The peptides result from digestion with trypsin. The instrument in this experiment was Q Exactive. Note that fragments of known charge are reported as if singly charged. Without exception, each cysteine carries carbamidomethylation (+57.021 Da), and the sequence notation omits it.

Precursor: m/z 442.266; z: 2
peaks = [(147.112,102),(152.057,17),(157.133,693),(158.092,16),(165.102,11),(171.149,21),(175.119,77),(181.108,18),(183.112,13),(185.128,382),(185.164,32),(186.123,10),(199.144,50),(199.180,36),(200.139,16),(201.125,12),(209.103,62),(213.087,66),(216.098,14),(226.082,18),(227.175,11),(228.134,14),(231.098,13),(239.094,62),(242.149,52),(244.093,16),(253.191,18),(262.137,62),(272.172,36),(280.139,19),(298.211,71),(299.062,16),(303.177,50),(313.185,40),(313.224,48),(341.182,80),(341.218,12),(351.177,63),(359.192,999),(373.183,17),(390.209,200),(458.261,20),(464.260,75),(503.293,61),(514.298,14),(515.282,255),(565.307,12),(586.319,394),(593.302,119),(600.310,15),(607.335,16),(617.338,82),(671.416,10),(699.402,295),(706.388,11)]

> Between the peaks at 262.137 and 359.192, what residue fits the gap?
Spacing 97.055 -> proline (P), residue mass 97.053.

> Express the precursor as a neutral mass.
Result 882.517 Da; calc: (m/z − 1.00728) × 2.

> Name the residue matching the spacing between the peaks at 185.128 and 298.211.
The peaks are 113.083 apart, matching leucine or isoleucine (L/I) with residue mass 113.084.

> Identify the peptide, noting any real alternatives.
ALLAGVPDK, secure, 99%

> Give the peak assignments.
147.112 (y(1)), 157.133 (a(2)), 185.128 (b(2)), 199.180 (internal-LL-CO), 213.087 (internal-PD), 227.175 (internal-LL), 228.134 (internal-AGV), 242.149 (internal-LAG), 262.137 (y(2)), 298.211 (b(3)), 341.182 (y(3)-H2O), 341.218 (internal-LAGV), 359.192 (y(3)), 458.261 (y(4)), 515.282 (y(5)), 586.319 (y(6)), 699.402 (y(7))

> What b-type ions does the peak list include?
b2 and b3.

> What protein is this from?
Probable 3-ketoacyl-CoA thiolase (hadb-1, P34255), residues 92 to 100.